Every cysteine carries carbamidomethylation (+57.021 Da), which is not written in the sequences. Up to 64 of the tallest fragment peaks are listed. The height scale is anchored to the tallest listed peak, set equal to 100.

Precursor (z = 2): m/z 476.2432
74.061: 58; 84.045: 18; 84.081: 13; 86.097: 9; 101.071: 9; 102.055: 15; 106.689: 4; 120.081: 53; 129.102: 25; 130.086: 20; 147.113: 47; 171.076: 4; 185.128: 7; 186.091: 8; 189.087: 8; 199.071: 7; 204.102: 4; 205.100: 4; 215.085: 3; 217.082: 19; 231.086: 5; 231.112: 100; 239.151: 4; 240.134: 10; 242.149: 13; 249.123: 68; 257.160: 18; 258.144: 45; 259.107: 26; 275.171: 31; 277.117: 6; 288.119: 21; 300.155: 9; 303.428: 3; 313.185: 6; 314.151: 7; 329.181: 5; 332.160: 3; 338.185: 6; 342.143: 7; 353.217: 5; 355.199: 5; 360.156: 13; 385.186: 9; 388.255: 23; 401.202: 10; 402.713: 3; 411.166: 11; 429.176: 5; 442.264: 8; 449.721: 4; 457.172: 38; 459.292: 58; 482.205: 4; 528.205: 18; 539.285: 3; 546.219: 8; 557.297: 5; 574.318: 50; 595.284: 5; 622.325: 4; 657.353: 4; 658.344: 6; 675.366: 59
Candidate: EFTDALQK, probability 0.99
PTMs: none
Formula: C42H66N10O15
Theoretical neutral mass: 950.4709 Da
Precursor mass error: +1.0 ppm
Intensity explained: 74%
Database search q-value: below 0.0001
Protein: Oxalate decarboxylase (BATR1942_14555, A0ABN3ZFJ5)
Position in protein: 366-373
Protein's organism: Bacillus atrophaeus
Observed mass: 950.472 Da
Order taken from the database: E1-F2
Marked peaks:
74.061: 58 <immonium T>; 84.045: 18 <immonium E-H2O>; 84.081: 13 <immonium K-NH3>; 86.097: 9 <immonium L/I>; 101.071: 9 <immonium Q>; 102.055: 15 <a1>; 106.689: 4 <?>; 120.081: 53 <immonium F>; 129.102: 25 <y1-H2O>; 130.086: 20 <y1-NH3>; 147.113: 47 <y1>; 171.076: 4 <?>; 185.128: 7 <AL internal>; 186.091: 8 <?>; 189.087: 8 <TD-CO internal>; 199.071: 7 <TD-H2O internal>; 204.102: 4 <?>; 205.100: 4 <?>; 215.085: 3 <?>; 217.082: 19 <TD internal>; 231.086: 5 <?>; 231.112: 100 <?>; 239.151: 4 <?>; 240.134: 10 <?>; 242.149: 13 <LQ internal>; 249.123: 68 <a2>; 257.160: 18 <y2-H2O>; 258.144: 45 <y2-NH3>; 259.107: 26 <b2-H2O>; 275.171: 31 <y2>; 277.117: 6 <b2>; 288.119: 21 <TDA internal>; 300.155: 9 <DAL internal>; 303.428: 3 <?>; 313.185: 6 <ALQ internal>; 314.151: 7 <?>; 329.181: 5 <y6-H2O^2>; 332.160: 3 <?>; 338.185: 6 <y6^2>; 342.143: 7 <?>; 353.217: 5 <?>; 355.199: 5 <?>; 360.156: 13 <b3-H2O>; 385.186: 9 <?>; 388.255: 23 <y3>; 401.202: 10 <TDAL internal>; 402.713: 3 <y7-H2O^2>; 411.166: 11 <?>; 429.176: 5 <?>; 442.264: 8 <y4-NH3>; 449.721: 4 <?>; 457.172: 38 <?>; 459.292: 58 <y4>; 482.205: 4 <?>; 528.205: 18 <?>; 539.285: 3 <?>; 546.219: 8 <b5-H2O>; 557.297: 5 <y5-NH3>; 574.318: 50 <y5>; 595.284: 5 <?>; 622.325: 4 <?>; 657.353: 4 <y6-H2O>; 658.344: 6 <y6-NH3>; 675.366: 59 <y6>

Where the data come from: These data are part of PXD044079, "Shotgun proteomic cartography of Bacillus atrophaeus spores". The sample is from Bacillus atrophaeus ATCC 9372. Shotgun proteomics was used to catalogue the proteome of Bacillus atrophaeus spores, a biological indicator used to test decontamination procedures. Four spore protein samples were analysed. Conditions of this sample: strain: ATCC 9372; material: spores; extract: SDS-PAGE single band, trypsin digest. Cleavage enzyme: trypsin. What were the spectra measured on? Q Exactive HF.